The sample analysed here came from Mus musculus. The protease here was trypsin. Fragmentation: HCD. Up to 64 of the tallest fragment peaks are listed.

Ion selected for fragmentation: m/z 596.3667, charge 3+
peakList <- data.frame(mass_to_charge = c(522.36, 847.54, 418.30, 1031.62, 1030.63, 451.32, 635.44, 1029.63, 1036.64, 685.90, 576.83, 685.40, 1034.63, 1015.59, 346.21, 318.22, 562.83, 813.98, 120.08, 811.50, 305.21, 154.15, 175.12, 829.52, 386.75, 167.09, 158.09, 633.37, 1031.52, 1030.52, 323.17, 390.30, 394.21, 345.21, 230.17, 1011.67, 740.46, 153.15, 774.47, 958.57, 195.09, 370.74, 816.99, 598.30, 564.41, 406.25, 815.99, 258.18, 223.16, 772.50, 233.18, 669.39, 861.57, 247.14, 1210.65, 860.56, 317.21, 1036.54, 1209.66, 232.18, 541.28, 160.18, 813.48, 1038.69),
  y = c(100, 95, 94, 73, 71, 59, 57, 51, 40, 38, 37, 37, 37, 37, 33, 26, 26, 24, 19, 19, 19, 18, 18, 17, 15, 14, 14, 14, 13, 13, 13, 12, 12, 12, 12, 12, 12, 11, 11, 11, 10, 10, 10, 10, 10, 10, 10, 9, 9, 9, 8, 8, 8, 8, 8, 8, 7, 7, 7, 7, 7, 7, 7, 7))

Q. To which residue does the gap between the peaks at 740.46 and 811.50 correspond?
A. The distance between the peaks is 71.04, which fits the residue mass of alanine (A), 71.04.

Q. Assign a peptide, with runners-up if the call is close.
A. [+304.2071]-LPPQAFGHIAK[+304.2071]
Estimated confidence: 99%

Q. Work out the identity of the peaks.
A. 451.32 y1 | 522.36 y2 | 635.44 y3 | 772.50 y4 | 386.75 y4^2+ | 829.52 y5 | 685.40 y10^2+ | 418.30 b1 | 740.46 b4 | 811.50 b5 | 958.57 b6 | 1015.59 b7 | 576.83 b8^2+ | 633.37 b9^2+ | 390.30 a1 | 323.17 PPQ internal | 394.21 PPQA internal | 541.28 PPQAF internal | 598.30 PPQAFG internal | 120.08 immonium F | 305.21 whole tag | 685.90 y10^2+ 13C

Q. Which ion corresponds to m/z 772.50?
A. For m/z 772.50, the assignment is y4: the last 4 residues (HIAK), charge 1+.

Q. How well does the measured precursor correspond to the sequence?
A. Expected m/z 596.3656; deviation +1.8 ppm.

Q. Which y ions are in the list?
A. y1, y2, y3, y4, y5 and y10.

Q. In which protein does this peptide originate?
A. F-box/LRR-repeat protein 4 (Fbxl4, Q8BH70), residues 414 to 424.